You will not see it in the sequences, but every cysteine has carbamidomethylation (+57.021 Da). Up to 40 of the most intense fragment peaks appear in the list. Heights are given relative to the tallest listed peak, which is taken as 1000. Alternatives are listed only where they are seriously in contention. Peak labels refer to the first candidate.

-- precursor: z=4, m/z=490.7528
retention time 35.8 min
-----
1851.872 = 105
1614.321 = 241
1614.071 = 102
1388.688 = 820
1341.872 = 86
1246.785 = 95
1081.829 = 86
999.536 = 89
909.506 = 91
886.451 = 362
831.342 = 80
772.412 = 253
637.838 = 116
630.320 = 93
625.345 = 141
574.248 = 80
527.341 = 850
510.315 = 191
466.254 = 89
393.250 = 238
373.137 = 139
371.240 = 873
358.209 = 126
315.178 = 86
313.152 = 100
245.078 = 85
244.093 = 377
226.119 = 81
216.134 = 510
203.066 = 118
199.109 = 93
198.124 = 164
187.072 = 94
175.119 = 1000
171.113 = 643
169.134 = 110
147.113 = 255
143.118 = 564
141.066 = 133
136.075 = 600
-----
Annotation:
175.12 y1 +R
371.24 y3 +PV
527.34 y4 +R
1388.69 y11
171.11 b2 +LG
510.32 y4-NH3
625.35 y5-NH3
772.41 y6-NH3
886.45 y7-NH3
999.54 y8-NH3
143.12 a2
187.07 int AD
198.12 int SK-H2O
203.07 int DS
216.13 int SK
244.09 int GAD
245.08 int DE
373.14 int DEQ
Top candidate: LGADSKDEQLNFDRPVR
Confidence: 0.90
Formula: C83H134N26O29
Calculated monoisotopic mass: 1958.9810 Da
Mass error: +0.6 ppm
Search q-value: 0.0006
Source protein: Rna-binding protein 12 (Sh3/ww domain anchor protein in the nucleus) (Swan), putative (G4LZ44)
Protein positions: 730-746
Protein's organism: Schistosoma mansoni
Neutral mass: 1958.982 Da

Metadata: The sample was taken from Schistosoma mansoni. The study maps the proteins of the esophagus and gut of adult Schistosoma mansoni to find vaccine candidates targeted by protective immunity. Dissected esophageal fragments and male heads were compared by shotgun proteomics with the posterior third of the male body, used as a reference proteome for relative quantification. Digestion was done with trypsin.